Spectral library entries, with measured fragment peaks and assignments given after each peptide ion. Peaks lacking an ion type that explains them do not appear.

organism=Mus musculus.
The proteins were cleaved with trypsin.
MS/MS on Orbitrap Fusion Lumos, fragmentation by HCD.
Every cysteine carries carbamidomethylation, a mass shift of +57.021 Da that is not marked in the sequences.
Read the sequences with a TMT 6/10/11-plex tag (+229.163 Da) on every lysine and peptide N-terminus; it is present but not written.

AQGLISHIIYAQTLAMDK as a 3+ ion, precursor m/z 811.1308
136.075 32 Y immonium
197.128 28 int. TL-H2O
215.139 44 int. TL
230.170 224 whole tag
376.275 372 y1+
459.771 378 b7-H2O++
468.777 755 b7++
486.287 101 b3+
491.302 131 y2+
525.319 432 b8++
571.376 67 a4+
581.861 229 b9++
599.371 301 b4+
622.343 230 y3+
663.392 104 b10++
684.460 52 a5+
693.380 356 y4+
698.911 48 b11++
712.455 415 b5+
762.939 33 b12++
771.492 36 a6+
781.476 341 b6-H2O+
799.487 999 b6+
804.457 49 b13-H2O++
806.464 169 y5+
907.511 206 y6+
908.549 47 a7+
918.535 66 b7-H2O+
936.545 196 b7+
1018.543 71 y7-NH3+
1035.570 133 y7+
1049.629 64 b8+
1106.606 177 y8+
1162.715 40 b9+
1251.660 29 y9-H2O+
1269.670 156 y9+
1382.755 106 y10+
Certainty: 99%

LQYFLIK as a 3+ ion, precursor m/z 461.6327
120.081 691 F immonium
136.075 336 Y immonium
230.170 294 whole tag
245.181 20 y2++
315.259 98 a1+
343.254 262 b1+
359.250 17 y1-NH3+
376.276 780 y1+
443.318 96 a2+
471.313 999 b2+
489.360 699 y2+
602.444 277 y3+
606.381 374 a3+
634.376 766 b3+
749.512 33 y4+
753.450 182 a4+
781.444 361 b4+
866.534 24 a5+
894.530 33 b5+
Certainty: 95%

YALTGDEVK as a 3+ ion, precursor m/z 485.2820
136.076 35 Y immonium
145.061 18 int. GD-CO
159.076 28 int. TG
173.056 35 int. GD
217.082 28 int. DE-CO
230.170 230 whole tag
245.077 45 int. DE
256.093 13 int. TGD-H2O
274.104 40 int. TGD
302.099 24 int. GDE
359.250 26 y1-NH3+
365.239 52 a1+
376.276 999 y1+
393.234 223 b1+
436.276 85 a2+
464.271 627 b2+
475.344 384 y2+
549.360 70 a3+
577.355 437 b3+
586.377 83 y3-H2O+
604.387 93 y3+
650.408 31 a4+
660.392 39 b4-H2O+
678.402 124 b4+
717.413 24 b5-H2O+
719.413 35 y4+
735.424 69 b5+
758.427 14 y5-H2O+
776.435 43 y5+
832.442 15 b6-H2O+
850.451 353 b6+
951.499 52 a7+
961.484 17 b7-H2O+
979.493 91 b7+
Certainty: 99%

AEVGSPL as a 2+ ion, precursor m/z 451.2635
145.061 10 int. GS
157.097 26 int. VG
185.092 17 int. SP
229.155 999 y2+
230.170 193 whole tag
273.213 100 a1+
301.207 236 b1+
316.187 14 y3+
402.255 208 a2+
430.250 814 b2+
501.324 164 a3+
511.308 21 b3-H2O+
529.319 397 b3+
558.344 29 a4+
568.330 13 b4-H2O+
586.340 798 b4+
645.377 566 a5+
655.361 291 b5-H2O+
673.372 302 b5+
Certainty: 95%

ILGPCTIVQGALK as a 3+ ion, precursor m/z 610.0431
186.087 51 int. QG
230.170 558 whole tag
245.181 58 y2++
315.259 67 a1+
343.254 255 b1+
376.276 797 y1+
456.338 321 b2+
489.360 471 y2+
513.360 999 b3+
560.397 222 y3+
617.418 996 y4+
728.451 287 y5-NH3+
742.448 97 a5+
745.476 474 y5+
770.442 345 b5+
843.495 202 a6+
844.545 250 y6+
853.480 605 b6-H2O+
871.490 853 b6+
956.579 106 a7+
966.563 66 b7-H2O+
984.574 342 b7+
1083.643 145 b8+
Certainty: 99%